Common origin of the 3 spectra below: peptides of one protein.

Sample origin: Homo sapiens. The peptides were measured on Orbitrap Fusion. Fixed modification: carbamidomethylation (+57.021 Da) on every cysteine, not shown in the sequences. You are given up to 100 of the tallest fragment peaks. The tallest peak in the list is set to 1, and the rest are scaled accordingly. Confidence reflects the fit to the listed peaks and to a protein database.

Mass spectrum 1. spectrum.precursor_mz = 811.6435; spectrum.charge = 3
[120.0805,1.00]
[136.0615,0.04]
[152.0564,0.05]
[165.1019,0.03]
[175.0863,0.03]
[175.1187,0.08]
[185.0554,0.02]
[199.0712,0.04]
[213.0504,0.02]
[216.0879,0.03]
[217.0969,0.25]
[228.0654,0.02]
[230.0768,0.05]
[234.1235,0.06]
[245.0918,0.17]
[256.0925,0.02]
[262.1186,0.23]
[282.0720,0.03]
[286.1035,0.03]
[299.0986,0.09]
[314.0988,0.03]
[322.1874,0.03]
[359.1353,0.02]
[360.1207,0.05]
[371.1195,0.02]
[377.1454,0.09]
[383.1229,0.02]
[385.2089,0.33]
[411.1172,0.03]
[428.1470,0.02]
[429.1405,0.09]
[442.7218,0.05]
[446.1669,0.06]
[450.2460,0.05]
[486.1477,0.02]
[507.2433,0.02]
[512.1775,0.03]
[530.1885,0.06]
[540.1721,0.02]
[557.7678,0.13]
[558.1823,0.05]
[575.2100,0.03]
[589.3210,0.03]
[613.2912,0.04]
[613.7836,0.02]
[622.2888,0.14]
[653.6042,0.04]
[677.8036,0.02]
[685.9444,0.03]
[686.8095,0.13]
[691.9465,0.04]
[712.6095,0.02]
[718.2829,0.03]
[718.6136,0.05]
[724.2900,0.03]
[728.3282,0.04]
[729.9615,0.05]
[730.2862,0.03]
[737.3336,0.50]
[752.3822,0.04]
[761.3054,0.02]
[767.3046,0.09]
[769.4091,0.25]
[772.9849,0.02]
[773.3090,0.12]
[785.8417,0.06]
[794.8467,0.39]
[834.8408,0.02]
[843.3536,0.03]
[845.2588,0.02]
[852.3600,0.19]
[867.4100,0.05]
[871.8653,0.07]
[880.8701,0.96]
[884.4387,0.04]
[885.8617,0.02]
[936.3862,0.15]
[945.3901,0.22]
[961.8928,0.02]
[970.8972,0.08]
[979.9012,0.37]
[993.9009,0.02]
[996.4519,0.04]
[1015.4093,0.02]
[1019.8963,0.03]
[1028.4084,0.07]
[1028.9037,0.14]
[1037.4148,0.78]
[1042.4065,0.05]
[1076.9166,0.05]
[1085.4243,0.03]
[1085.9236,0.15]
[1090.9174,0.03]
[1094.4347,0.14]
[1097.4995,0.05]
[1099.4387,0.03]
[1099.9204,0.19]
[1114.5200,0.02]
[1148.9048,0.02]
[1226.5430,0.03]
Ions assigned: 175.1187 -> y(1); 322.1874 -> y(2); 450.2460 -> y(3); 769.4091 -> y(5); 385.2089 -> y(5)(2+); 884.4387 -> y(6); 442.7218 -> y(6)(2+); 507.2433 -> y(7)(2+); 1114.5200 -> y(8); 557.7678 -> y(8)(2+); 622.2888 -> y(9)(2+); 686.8095 -> y(10)(2+); 737.3336 -> y(11)(2+); 794.8467 -> y(12)(2+); 852.3600 -> y(13)(2+); 880.8701 -> y(14)(2+); 945.3901 -> y(15)(2+); 262.1186 -> b(2); 377.1454 -> b(3); 589.3210 -> y(4)-NH3; 752.3822 -> y(5)-NH3; 867.4100 -> y(6)-NH3; 996.4519 -> y(7)-NH3; 1097.4995 -> y(8)-NH3; 1226.5430 -> y(9)-NH3; 677.8036 -> y(10)-H2O(2+); 728.3282 -> y(11)-H2O(2+); 785.8417 -> y(12)-H2O(2+); 843.3536 -> y(13)-H2O(2+); 871.8653 -> y(14)-H2O(2+); 936.3862 -> y(15)-H2O(2+); 979.9012 -> y(16)-H3PO4(2+); 1037.4148 -> y(17)-H3PO4(2+); 1094.4347 -> y(18)-H3PO4(2+); 245.0918 -> b(2)-NH3; 359.1353 -> b(3)-H2O; 360.1207 -> b(3)-NH3; 446.1669 -> b(4)-H3PO4; 575.2100 -> b(5)-H3PO4; 234.1235 -> a(2); 230.0768 -> int ND; 120.0805 -> Imm-F
Proposed peptides:
#1 FNDS(+79.97)EGDDTEETEDYRQFR, probability 0.99

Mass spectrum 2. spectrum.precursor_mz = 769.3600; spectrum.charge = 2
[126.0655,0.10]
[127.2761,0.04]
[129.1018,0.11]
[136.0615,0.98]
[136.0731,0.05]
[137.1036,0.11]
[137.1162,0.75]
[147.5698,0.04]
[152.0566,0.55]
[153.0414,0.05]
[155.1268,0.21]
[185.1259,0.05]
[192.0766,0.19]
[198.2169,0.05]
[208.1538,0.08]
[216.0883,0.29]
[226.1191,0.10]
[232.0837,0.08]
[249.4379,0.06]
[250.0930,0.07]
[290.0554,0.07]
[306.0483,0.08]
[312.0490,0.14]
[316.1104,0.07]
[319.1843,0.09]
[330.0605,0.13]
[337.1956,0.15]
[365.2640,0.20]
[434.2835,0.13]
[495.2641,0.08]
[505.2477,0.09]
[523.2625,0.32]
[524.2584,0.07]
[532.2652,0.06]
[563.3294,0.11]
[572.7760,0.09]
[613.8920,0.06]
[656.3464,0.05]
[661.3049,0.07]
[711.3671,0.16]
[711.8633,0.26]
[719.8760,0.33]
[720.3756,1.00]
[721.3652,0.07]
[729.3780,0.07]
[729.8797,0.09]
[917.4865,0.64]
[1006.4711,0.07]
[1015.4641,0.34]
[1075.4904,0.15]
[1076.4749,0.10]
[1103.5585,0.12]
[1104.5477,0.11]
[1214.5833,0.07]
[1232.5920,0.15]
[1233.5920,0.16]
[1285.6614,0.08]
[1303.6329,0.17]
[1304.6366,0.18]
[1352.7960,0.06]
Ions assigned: 155.1268 -> y(1); 365.2640 -> y(3); 532.2652 -> y(4); 661.3049 -> y(5); 1015.4641 -> y(8); 208.1538 -> b(2); 337.1956 -> b(3); 523.2625 -> b(5); 1006.4711 -> b(9); 137.1162 -> y(1)-H2O; 434.2835 -> y(4)-H3PO4; 563.3294 -> y(5)-H3PO4; 917.4865 -> y(8)-H3PO4; 1103.5585 -> y(10)-H3PO4; 1232.5920 -> y(11)-H3PO4; 1303.6329 -> y(12)-H3PO4; 319.1843 -> b(3)-H2O; 505.2477 -> b(5)-H2O; 1075.4904 -> b(10)-H3PO4; 495.2641 -> a(5); 720.3756 -> prec-H3PO4(2+); 226.1191 -> int PQ; 316.1104 -> int EGE; 524.2584 -> b(5) M+1; 1104.5477 -> y(10)-H3PO4 M+1; 1233.5920 -> y(11)-H3PO4 M+1; 1304.6366 -> y(12)-H3PO4 M+1
Proposed peptides:
#1 K(+8.01)AEGEPQEES(+79.97)PLK(+8.01), probability 0.99

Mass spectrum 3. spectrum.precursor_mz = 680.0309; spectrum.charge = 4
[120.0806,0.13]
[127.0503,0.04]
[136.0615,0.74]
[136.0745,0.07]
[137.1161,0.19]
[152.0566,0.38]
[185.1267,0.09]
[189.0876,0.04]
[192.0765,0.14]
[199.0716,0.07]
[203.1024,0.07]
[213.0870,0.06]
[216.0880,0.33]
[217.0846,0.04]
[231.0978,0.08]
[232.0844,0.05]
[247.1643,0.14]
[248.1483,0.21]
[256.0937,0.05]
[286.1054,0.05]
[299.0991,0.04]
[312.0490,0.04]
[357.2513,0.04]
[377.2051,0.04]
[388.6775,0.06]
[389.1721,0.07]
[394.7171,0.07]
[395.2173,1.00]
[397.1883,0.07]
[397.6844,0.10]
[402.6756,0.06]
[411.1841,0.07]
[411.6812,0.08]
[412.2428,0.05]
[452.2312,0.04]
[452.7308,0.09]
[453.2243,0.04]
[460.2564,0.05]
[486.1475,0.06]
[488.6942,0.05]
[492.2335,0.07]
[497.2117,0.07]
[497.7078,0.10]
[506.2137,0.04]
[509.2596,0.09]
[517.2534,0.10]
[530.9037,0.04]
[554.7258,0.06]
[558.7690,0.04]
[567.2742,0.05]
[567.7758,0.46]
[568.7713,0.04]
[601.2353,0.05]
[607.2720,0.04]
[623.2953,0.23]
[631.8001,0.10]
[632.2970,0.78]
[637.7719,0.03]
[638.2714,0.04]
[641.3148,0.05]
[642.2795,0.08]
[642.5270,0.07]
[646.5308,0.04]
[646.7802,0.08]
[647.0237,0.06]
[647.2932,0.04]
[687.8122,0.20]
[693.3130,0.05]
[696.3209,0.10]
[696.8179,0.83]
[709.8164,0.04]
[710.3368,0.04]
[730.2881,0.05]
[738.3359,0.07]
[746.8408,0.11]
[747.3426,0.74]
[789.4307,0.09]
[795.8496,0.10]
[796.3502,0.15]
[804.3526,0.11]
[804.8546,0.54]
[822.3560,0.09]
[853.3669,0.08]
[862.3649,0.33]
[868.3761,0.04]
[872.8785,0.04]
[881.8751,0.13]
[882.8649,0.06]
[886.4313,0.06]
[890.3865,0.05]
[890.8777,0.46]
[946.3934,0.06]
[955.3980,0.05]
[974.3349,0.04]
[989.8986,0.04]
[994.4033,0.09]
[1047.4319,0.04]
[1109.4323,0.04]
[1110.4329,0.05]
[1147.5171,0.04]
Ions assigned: 185.1267 -> y(1); 460.2564 -> y(3); 789.4307 -> y(5); 395.2173 -> y(5)(2+); 452.7308 -> y(6)(2+); 517.2534 -> y(7)(2+); 567.7758 -> y(8)(2+); 632.2970 -> y(9)(2+); 696.8179 -> y(10)(2+); 747.3426 -> y(11)(2+); 804.8546 -> y(12)(2+); 862.3649 -> y(13)(2+); 890.8777 -> y(14)(2+); 955.3980 -> y(15)(2+); 412.2428 -> b(3); 641.3148 -> b(5); 886.4313 -> y(6)-H2O; 558.7690 -> y(8)-H2O(2+); 687.8122 -> y(10)-H2O(2+); 738.3359 -> y(11)-H2O(2+); 795.8496 -> y(12)-H2O(2+); 796.3502 -> y(12)-NH3(2+); 853.3669 -> y(13)-H2O(2+); 881.8751 -> y(14)-H2O(2+); 946.3934 -> y(15)-H2O(2+); 989.8986 -> y(16)-H3PO4(2+); 1047.4319 -> y(17)-H3PO4(2+); 247.1643 -> b(2)-H2O; 248.1483 -> b(2)-NH3; 509.2596 -> b(4)-NH3; 623.2953 -> b(5)-H2O; 710.3368 -> b(6)-H3PO4; 488.6942 -> b(8)-H2O(2+); 506.2137 -> b(9)-H3PO4(2+); 189.0876 -> int DT-CO; 199.0716 -> int DT-H2O; 203.1024 -> int TE-CO; 213.0870 -> int TE-H2O; 217.0846 -> int DT; 231.0978 -> int TE; 120.0806 -> Imm-F; 136.0745 -> Imm-Y; 453.2243 -> y(6)(2+) M+1
Proposed peptides:
#1 QK(+8.01)FNDS(+79.97)EGDDTEETEDYR(+10.01)QFR(+10.01), probability 0.99

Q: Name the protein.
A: Bcl-2-associated transcription factor 1 (BCLAF1, Q9NYF8).

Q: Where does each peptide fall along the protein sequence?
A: KAEGEPQEESPLK (168-180), QKFNDSEGDDTEETEDYRQFR (392-412), FNDSEGDDTEETEDYRQFR (394-412).

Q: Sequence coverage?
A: 34 of 920 residues covered (4%).